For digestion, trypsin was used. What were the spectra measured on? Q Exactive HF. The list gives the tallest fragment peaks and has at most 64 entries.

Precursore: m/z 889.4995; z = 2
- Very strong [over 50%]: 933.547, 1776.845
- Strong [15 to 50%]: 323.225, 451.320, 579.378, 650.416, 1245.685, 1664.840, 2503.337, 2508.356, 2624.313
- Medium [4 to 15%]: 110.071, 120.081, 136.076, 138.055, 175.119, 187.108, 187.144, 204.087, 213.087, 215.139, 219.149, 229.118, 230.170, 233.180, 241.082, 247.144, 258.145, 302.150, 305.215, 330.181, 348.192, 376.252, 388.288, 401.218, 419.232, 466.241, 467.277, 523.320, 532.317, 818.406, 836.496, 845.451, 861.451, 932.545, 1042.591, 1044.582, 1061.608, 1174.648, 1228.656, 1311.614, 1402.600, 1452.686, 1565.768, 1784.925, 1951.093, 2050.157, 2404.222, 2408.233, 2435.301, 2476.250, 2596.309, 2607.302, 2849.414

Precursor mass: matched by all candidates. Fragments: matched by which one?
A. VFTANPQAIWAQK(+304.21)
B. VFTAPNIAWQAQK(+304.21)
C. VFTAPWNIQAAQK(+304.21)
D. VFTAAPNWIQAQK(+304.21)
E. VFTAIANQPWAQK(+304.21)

(E)
Matches (b and y ions) = 7 for A, 6 for B, 6 for C, 6 for D and 11 for E.

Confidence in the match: confident
Labelled peaks:
y1 451.320
y2 579.378
y3 650.416
y4 836.496
y5 933.547
y6 1061.608
b2 247.144
b3 348.192
b4 419.232
b5 532.317
b8 845.451
y6-NH3 1044.582
b3-H2O 330.181
b4-H2O 401.218
a2 219.149
F immonium 120.081
intact tag 305.215